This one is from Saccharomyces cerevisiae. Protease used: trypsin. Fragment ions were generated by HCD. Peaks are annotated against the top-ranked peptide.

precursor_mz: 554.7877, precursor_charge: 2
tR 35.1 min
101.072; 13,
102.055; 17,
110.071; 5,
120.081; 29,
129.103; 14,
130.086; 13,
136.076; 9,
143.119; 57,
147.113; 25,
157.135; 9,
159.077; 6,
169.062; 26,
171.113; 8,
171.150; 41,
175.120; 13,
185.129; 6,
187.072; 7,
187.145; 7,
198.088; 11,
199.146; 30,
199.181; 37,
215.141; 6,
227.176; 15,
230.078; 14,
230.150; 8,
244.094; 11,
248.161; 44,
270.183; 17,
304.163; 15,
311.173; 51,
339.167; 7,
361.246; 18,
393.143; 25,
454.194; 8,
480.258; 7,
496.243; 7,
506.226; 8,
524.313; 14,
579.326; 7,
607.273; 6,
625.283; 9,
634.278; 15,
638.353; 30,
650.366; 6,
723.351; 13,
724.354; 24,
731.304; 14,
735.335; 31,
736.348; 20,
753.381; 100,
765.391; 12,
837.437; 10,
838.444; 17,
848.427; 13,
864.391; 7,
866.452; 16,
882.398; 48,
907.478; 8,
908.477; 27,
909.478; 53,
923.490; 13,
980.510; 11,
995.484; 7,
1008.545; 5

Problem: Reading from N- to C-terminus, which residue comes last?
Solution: Arginine, R.

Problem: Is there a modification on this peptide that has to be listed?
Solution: No.

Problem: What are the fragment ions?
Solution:
imm(Q): 101.07
imm(E): 102.06
imm(F): 120.08
y1: 175.12
a2: 199.18
b2: 227.18
y2: 304.16
y5: 634.28
y6: 735.34
y7-H2O: 864.39
y7: 882.40
y8: 995.48

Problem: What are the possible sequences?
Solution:
1) LLFTSQDER (prob. 99%)
Likely co-fragmented peptide: EGGIDNYLTK/2 at m/z 555.28, with y1 147.11, b2 187.07, b3 244.09, y2 248.16, y3 361.25, y4 524.31, y5 638.35, y6 753.38, y8 923.49, y9 980.51